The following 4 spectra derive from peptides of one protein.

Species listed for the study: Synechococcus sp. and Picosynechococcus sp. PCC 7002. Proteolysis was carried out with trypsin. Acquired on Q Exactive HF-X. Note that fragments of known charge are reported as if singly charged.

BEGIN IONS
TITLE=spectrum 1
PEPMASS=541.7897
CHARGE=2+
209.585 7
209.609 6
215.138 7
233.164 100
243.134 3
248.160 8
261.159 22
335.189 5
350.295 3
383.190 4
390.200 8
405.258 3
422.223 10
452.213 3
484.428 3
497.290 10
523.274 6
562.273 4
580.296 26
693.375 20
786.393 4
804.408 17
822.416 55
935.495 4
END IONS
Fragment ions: y2 +TK (248.160); y3 +S (335.189); y4 +S (422.223); y5 +T (523.274); y6 +G (580.296); y7 +L (693.375); y8 +E (822.416); y9 +I (935.495); b2 +FI (261.159); b3 +E (390.200); y6-H2O (562.273); y8-H2O (804.408); a2 (233.164); IE-CO internal (215.138); IE internal (243.134)
ID: FIELGTSSTK (99%)

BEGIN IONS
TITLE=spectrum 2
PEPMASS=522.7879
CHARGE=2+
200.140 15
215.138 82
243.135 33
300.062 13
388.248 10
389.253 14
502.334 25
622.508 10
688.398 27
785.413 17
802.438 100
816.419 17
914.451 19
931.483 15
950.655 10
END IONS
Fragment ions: y3 +TLR (389.253); y4 +I (502.334); y6 +GE (688.398); y7 +N (802.438); y8 +E (931.483); b2 +LE (243.135); y7-NH3 (785.413); y8-NH3 (914.451); a2 (215.138)
ID: LENGEITLR (99%)

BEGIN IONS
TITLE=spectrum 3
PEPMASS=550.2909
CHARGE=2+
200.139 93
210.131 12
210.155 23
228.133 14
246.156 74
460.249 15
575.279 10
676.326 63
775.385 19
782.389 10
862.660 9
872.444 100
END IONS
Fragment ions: y2 +AR (246.156); y4 +VD (460.249); y5 +D (575.279); y6 +T (676.326); y7 +V (775.385); y8 +P (872.444); b2 +NL (228.133); a2 (200.139)
ID: NLPVTDVDAR (99%)

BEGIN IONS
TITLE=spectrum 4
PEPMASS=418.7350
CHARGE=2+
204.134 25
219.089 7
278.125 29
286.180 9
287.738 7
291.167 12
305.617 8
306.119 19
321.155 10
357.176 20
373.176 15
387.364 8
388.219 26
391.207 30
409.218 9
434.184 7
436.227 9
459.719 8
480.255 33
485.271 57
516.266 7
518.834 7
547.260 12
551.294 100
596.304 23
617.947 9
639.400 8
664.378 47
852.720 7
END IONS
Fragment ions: y3 +AYR (409.218); y4 +A (480.255); y5 +A (551.294); y6 +I (664.378); b3 +TAI (286.180); y2-NH3 (321.155); y3-H2O (391.207)
ID: TAIAAAYR (98%)

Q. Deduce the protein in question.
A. Phycobiliprotein ApcE (apcE, O68973, Picosynechococcus sp.).

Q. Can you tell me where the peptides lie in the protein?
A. LENGEITLR (559-567), FIELGTSSTK (682-691), NLPVTDVDAR (692-701), TAIAAAYR (729-736).

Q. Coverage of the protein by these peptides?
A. The peptides cover 37 of the 886 residues, i.e. 4%.